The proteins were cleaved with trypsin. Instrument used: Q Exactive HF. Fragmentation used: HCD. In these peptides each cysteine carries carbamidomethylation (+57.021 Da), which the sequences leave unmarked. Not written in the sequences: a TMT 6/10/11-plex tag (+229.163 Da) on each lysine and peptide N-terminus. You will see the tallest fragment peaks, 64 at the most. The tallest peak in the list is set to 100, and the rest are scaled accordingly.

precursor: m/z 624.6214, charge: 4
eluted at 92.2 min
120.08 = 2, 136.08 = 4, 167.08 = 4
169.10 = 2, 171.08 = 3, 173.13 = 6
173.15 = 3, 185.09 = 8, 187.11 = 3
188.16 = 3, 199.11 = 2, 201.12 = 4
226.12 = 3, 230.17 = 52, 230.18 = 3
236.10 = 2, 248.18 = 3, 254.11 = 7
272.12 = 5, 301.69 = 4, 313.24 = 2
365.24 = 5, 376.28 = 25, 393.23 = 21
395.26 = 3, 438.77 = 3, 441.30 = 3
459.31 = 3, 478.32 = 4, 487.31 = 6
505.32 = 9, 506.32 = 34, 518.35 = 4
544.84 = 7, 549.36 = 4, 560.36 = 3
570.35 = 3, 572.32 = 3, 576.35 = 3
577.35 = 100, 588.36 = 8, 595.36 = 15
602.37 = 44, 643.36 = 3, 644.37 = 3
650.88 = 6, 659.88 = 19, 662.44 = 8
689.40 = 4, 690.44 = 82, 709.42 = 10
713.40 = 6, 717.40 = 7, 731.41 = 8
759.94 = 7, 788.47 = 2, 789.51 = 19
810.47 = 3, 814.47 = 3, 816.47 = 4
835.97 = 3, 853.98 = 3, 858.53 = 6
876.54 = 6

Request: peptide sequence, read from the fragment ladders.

For the precursor at m/z 624.6214 in charge state 4+, the neutral mass is 2494.456 Da.

y ladder, read from the C-terminal end, beginning with water plus a proton (19.018):
y1 376.28: +357.26 = K(+229.16)
y2 505.32: +129.04 = E
y3 602.37: +97.05 = P
y4 731.41: +129.04 = E
The whole peptide (MH+) lies 1764.05 above the last y ion, matching unidentified residues

b ions: N-terminus first, starting mass one proton (1.007):
b1 393.23: +392.22 = Y with the terminal +229.16
b2 506.32: +113.09 = L/I
b3 577.35: +71.03 = A
b4 690.44: +113.09 = L/I
b5 789.51: +99.07 = V
b6 876.54: +87.03 = S

Joining the ladders at b 876.54 and y 731.41: 888.52 = unidentified residues

What the steps support is YLALVS(888.52 Da)EPEK; they leave the rest open. Any L could be I.

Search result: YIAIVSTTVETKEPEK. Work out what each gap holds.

888.52 Da is TTVETK[+229.1629], whose residues add up to 888.512.
The whole peptide comes to 2494.450 Da, against 2494.456 measured.

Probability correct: 0.99
Peak annotations:
136.08 immonium Y
169.10 internal-VS-H2O
173.13 internal-TV-CO
187.11 internal-VS
201.12 internal-TV
230.17 whole tag
301.69 y3^2
365.24 a1
376.28 y1
393.23 b1
441.30 internal-TK-H2O
459.31 internal-TK
478.32 a2
487.31 y2-H2O
505.32 y2
506.32 b2
544.84 y5^2
549.36 a3
570.35 internal-ETK-H2O
577.35 b3
588.36 internal-ETK
595.36 y6^2
602.37 y3
650.88 y7-H2O^2
659.88 y7^2
662.44 a4
690.44 b4
709.42 y8^2
713.40 y4-H2O
717.40 internal-ETKE
731.41 y4
759.94 y9^2
789.51 b5
810.47 y10^2
853.98 y11^2
858.53 b6-H2O
876.54 b6